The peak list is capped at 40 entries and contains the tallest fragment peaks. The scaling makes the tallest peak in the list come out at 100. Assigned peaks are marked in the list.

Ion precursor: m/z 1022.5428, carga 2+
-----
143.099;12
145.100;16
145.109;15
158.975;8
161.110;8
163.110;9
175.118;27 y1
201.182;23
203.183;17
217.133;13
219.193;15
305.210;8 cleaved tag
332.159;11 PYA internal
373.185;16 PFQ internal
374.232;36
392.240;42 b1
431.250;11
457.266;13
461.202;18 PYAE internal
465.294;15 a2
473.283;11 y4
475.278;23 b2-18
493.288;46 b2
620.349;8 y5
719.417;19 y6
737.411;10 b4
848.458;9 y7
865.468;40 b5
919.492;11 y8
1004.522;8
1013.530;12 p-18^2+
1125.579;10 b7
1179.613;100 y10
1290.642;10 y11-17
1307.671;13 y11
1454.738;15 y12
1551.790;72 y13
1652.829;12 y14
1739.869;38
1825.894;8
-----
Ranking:
- [+304.2054]-STPFQPYAEVFGLQR - very strong, 99%
Calculated mass: 2043.0732 Da
Intensity explained: 69%
Cleavages seen: 11 of 14
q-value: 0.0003
Precursor neutral mass: 2043.071 Da

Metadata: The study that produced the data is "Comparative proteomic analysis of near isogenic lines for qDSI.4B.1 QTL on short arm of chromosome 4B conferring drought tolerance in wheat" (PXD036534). Taxon: Triticum aestivum. Enzyme used for proteolysis: trypsin. Data were collected on Q Exactive HF.